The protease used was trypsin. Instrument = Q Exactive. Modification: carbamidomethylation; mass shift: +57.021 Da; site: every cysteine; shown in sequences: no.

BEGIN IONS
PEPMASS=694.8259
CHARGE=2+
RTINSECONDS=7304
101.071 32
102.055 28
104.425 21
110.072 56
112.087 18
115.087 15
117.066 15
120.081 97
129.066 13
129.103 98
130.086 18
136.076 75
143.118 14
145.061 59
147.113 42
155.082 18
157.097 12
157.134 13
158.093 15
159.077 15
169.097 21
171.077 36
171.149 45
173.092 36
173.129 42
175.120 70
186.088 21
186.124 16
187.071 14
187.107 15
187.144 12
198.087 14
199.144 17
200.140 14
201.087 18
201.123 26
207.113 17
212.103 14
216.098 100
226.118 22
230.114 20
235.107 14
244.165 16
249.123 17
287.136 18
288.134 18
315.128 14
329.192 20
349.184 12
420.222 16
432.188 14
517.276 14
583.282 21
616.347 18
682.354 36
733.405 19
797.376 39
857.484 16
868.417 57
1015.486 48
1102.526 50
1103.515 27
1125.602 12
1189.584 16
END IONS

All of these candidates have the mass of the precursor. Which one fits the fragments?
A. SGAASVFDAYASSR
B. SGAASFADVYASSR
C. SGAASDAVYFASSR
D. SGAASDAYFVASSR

SGAASFADVYASSR, candidate B.

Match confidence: 0.99
Peaks accounted for: 216.10 is b3 | 120.08 is imm. F | 136.08 is imm. Y | 175.12 is y1 | 145.06 is b2 | 868.42 is y8 | 1102.53 is y10 | 1015.49 is y9 | 797.38 is y7 | 682.35 is y6 | 101.07 is int GA-CO | 583.28 is y5 | 230.11 is int AAS | 112.09 is imm. R-NH3 | 287.14 is b4 | 207.11 is int SF-CO | 420.22 is y4 | 159.08 is int AS | 117.07 is a2 | 158.09 is y1-NH3 | 198.09 is b3-H2O | 235.11 is int SF | 212.10 is int AAS-H2O | 187.07 is int AD | 129.07 is int GA | 349.18 is y3